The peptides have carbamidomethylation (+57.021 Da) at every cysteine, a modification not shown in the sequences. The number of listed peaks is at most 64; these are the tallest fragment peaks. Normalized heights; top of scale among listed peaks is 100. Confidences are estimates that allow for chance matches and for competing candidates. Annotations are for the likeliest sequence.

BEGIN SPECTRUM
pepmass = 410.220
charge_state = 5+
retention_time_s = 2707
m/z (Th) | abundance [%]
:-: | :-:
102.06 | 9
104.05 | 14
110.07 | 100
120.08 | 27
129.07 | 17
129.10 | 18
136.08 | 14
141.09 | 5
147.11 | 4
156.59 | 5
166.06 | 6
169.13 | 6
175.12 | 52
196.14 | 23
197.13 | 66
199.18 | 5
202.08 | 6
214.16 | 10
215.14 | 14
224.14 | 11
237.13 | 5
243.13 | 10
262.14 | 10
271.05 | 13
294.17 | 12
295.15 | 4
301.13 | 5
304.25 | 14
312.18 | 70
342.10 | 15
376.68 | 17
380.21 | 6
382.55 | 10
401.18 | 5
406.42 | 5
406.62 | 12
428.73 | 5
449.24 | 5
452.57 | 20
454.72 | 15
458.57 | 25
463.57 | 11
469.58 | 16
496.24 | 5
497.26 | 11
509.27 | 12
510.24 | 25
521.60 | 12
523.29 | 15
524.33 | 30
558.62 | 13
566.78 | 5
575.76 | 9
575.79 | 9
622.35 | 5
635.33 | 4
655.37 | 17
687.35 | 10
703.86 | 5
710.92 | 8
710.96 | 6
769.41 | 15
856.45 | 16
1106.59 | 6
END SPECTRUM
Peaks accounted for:
175.12 y1
312.18 y2
156.59 y2^2
524.33 y4
655.37 y5
769.41 y6
856.45 y7
428.73 y7^2
497.26 y8^2
1106.59 y9
635.33 y10^2
703.86 y11^2
469.58 y11^3
521.60 y13^3
294.17 y2-18
295.15 y2-17
224.14 b2-18
523.29 b5-18
622.35 b6-18
380.21 b7-18^2
687.35 b12-18^2
214.16 a2
406.42 precursor-18^5
406.62 precursor-17^5
202.08 internal SN
215.14 internal LE-28
237.13 internal VH
243.13 internal LE
301.13 internal HY
102.06 imm E
104.05 imm M
110.07 imm H
136.08 imm Y
What it could be: {"QILEGVHYLHSNMIVHR as its M+1 isotope": 0.90}
Chemical formula: C91H144N28O24S; Calculated monoisotopic mass: 2045.0629 Da; Explained intensity: 55%; Bonds covered: 11 of 16; Protein: Mitogen-activated protein kinase kinase kinase 2 (MAP3K2, Q9Y2U5); Residues: 466-482; Taxon: Homo sapiens; Order not fixed by the main ion series: Q1-E4, G5-V6, I14-V15

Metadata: The sample originates from Homo sapiens. Conditions of this sample: strain: HEK293; material: cells; fraction: 03. The digesting enzyme was trypsin. Fragment ions were generated by HCD.